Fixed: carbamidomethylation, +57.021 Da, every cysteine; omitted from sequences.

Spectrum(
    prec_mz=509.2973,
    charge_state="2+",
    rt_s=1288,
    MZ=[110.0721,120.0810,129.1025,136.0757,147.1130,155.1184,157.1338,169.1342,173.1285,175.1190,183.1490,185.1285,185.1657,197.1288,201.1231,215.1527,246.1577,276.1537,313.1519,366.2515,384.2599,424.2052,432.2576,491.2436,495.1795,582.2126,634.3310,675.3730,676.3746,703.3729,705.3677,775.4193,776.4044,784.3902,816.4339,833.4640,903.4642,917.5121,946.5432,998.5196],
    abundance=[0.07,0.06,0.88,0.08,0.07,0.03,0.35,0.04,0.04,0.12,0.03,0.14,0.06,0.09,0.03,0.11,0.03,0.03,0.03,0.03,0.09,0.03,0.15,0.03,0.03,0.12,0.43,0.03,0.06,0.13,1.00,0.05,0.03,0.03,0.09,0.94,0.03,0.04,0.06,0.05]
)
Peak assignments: 147.1130 is y1 +K; 705.3677 is y8; 129.1025 is y1-H2O; 201.1231 is y2-NH3
Peptide call: KALMGGGGKAK
Chance of being right: 60%

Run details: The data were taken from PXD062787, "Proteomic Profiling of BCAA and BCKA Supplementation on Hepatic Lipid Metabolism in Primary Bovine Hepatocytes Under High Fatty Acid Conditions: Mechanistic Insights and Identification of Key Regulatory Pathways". The sample material stems from Bos taurus. Sample conditions: material: primary hepatocytes; treatment: BCAA supplementation (33% extra valine, leucine, isoleucine); medium: serum-free medium mimicking early postpartum plasma with 1 mM fatty acids; time: 72 h. Enzymatic digestion was performed using trypsin. Spectrometer: Q Exactive.